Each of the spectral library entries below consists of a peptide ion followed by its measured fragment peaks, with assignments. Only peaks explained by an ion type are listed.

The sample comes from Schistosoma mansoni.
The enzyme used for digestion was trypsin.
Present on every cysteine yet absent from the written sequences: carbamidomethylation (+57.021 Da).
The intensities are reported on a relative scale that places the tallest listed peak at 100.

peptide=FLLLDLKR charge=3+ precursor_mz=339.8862
pk 86.097 92 imm L/I / pk 120.081 100 imm F / pk 175.119 21 y_1 / pk 199.180 23 internal LL-CO / pk 227.175 6 internal LL / pk 233.164 13 a_2 /
pk 261.159 3 b_2 / pk 286.187 2 y_2-NH3 / pk 303.213 10 y_2 / pk 399.271 3 y_3-NH3 / pk 416.298 29 y_3 / pk 514.301 2 y_4-NH3 /
pk 531.324 30 y_4 / pk 644.409 29 y_5 / pk 757.490 7 y_6
Assignment confidence: confident, 99%